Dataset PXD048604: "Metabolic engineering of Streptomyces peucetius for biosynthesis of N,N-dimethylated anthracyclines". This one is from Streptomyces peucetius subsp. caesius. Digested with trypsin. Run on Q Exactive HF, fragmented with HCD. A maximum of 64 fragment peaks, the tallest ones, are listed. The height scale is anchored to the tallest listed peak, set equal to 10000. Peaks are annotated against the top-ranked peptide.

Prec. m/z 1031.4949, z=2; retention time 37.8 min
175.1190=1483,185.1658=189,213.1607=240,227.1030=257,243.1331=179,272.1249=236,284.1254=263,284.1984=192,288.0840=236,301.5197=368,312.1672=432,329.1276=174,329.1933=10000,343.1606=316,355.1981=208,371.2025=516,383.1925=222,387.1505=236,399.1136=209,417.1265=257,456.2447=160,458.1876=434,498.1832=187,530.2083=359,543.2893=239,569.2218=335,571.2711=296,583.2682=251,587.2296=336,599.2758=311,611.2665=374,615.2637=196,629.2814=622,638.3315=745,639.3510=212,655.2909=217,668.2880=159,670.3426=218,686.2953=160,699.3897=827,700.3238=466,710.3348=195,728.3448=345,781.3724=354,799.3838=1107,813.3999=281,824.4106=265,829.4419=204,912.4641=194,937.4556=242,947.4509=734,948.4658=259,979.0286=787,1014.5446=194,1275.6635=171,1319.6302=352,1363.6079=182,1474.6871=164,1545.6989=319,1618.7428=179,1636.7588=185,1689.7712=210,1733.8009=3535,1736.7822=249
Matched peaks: 175.1190 y1 +R, 329.1933 y3 +PG, 699.3897 y6 +VRD, 1275.6635 y11, 638.3315 y11^2+, 824.4106 y15^2+, 937.4556 y17^2+ +PE, 571.2711 b6, 1363.6079 b13, 1733.8009 b16 +VRD, 312.1672 y3-NH3, 1474.6871 y13-NH3, 227.1030 internal-PE, 284.1254 internal-PEG, 371.2025 internal-DVR, 383.1925 internal-PEGV
Putative IDs:
* STPEGVTDYVQADVRDPGR	90%
Formula: C86H136N26O33 | Precursor mass error: -0.5 ppm | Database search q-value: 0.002